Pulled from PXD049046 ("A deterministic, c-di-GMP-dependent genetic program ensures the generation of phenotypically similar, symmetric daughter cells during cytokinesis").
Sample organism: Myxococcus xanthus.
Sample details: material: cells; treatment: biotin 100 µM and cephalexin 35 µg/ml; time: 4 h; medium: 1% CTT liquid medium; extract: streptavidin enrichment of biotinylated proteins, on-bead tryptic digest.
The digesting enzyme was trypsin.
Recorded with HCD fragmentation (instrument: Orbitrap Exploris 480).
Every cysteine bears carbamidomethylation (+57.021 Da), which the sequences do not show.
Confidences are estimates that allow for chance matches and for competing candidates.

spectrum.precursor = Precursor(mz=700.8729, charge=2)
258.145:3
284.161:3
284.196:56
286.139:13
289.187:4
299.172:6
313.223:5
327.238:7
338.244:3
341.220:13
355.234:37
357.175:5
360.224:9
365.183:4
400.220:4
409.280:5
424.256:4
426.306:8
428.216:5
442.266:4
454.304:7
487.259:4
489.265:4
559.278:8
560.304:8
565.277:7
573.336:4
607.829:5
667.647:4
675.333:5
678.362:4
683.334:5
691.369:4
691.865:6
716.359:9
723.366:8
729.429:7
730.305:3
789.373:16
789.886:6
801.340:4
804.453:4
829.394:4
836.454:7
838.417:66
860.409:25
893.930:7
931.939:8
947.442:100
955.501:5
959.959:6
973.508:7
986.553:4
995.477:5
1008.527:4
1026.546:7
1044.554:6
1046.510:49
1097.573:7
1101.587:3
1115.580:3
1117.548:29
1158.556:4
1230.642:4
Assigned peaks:
  289.19 y3+
  360.22 y4+
  489.27 y5+
  560.30 y6+
  675.33 y7+
  789.37 y8+
  860.41 y9+
  947.44 y10+
  1046.51 y11+
  1117.55 y12+
  559.28 y12++
  1230.64 y13+
  284.20 b3+
  355.23 b4+
  454.30 b5+
  327.24 a4+
  426.31 a5+
  691.87 p-H2O++
  258.15 int(AVS)
Call: GILAVSANDAEAAAK, very high, 99%
PTMs: none | Elemental formula: C59H101N17O22 | Calculated mass: 1399.7307 Da | Precursor mass error: +0.4 ppm | Source protein: Succinate--CoA ligase [ADP-forming] subunit beta (sucC, Q1D6I9) | Protein positions: 22-36 | Organism: Myxococcus xanthus | Order not shown by the fragments: G1-I2, A13-K15